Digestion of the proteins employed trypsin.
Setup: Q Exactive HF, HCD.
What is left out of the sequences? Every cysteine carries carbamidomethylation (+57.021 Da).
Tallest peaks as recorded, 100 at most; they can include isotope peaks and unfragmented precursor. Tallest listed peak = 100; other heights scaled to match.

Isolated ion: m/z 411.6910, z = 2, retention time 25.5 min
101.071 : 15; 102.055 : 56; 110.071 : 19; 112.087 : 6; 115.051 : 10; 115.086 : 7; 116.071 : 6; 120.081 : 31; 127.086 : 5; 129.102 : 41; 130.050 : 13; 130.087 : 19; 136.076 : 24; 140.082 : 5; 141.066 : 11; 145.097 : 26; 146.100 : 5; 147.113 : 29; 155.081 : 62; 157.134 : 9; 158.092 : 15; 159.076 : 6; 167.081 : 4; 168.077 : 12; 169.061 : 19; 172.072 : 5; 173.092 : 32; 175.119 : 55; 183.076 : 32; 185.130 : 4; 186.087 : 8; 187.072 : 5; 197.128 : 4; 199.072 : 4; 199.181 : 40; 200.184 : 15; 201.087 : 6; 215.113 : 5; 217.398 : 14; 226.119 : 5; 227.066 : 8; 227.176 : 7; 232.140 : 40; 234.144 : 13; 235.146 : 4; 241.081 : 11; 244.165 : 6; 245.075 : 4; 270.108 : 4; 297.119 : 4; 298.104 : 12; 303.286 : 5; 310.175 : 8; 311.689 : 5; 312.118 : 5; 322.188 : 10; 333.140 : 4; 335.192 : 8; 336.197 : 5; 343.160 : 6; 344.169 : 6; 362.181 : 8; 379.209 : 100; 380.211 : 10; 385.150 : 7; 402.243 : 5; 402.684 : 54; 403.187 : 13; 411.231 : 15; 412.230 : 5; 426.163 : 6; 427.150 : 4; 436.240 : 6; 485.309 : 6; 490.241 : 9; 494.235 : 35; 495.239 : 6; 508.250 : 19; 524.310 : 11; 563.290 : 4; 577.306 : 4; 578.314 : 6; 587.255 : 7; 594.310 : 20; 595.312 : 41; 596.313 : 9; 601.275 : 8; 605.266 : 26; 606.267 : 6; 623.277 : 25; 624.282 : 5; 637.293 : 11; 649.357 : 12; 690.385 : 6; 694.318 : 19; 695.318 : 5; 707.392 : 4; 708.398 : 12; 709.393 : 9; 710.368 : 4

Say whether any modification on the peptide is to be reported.
No reportable modification.

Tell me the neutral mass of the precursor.
A neutral mass of 821.367 Da follows from (m/z − 1.00728) × 2.

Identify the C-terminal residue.
Arginine (R).

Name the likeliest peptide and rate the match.
QGEEFGR - confident

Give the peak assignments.
y3 at 379.21, imm E at 102.06, y1 at 175.12, parent-18^2 at 402.68, y2 at 232.14, imm F at 120.08, y6 at 694.32, b2-17 at 169.06, y4 at 508.25, a1 at 101.07, a2 at 158.09, parent-18^2 isotope at 403.19, b2-18 at 168.08, b3-17 at 298.10, y5 at 637.29, y3 isotope at 380.21, y4-18 at 490.24, b2 at 186.09, y3-17 at 362.18, imm R-17 at 112.09, b4-18 at 426.16, y2-17 at 215.11, y6 isotope at 695.32, b3-18 at 297.12, b4-17 at 427.15
Further peaks fit a co-eluting peptide: ILSATTSK, 2+, precursor 410.74. Ions: y1 at 147.11, b2 at 227.18, y2 at 234.14, y3 at 335.19, y4 at 436.24, y6 at 594.31, y7 at 707.39